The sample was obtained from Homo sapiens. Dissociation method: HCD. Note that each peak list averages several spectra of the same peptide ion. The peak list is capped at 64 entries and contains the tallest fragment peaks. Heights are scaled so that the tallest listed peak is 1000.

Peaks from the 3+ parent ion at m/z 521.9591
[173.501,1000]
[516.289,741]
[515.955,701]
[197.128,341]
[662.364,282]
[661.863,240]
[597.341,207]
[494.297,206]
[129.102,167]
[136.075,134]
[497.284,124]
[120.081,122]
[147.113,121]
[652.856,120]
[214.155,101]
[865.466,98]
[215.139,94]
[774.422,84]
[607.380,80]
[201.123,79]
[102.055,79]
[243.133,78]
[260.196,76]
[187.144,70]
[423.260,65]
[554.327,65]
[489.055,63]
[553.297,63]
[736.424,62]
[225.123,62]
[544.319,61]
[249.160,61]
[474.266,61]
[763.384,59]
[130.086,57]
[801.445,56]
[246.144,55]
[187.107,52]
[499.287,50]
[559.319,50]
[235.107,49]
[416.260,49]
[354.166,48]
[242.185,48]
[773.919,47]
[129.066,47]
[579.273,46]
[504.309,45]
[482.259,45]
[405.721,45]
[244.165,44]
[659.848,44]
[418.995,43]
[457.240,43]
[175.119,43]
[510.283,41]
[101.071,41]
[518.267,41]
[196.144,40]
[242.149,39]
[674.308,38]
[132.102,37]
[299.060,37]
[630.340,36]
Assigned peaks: precursor-H2O^3+ iso1 = 516.29; precursor-H2O^3+ = 515.96; y11^2+ iso1 = 662.36; y11^2+ = 661.86; y10^2+ = 597.34; y4 = 494.30; y1-H2O = 129.10; imm. Y = 136.08; y8^2+ = 497.28; y1 = 147.11; a2 = 214.16; y7 = 865.47; internal IE-CO = 215.14; y5 = 607.38; internal SL = 201.12; imm. E = 102.06; internal IE = 243.13; y2 = 260.20; y3 = 423.26; b5-H2O = 553.30; y6 = 736.42; b2-NH3 = 225.12; y1-NH3 = 130.09; internal AY = 235.11; b3-NH3 = 354.17; y2-H2O = 242.19; b7-H2O^2+ = 405.72; a1 = 101.07; b2 = 242.15
Interpretation: QIESLKEELAYLK (very high, 99%)
Modified residues: none; Chemical formula: C71H118N16O23; Bond coverage: 10 of 12; Protein match: Keratin, type I cytoskeletal 14 (KRT14, P02533); Protein positions: 238-250; Residues whose order the peaks leave open: Q1-I2, S4-L5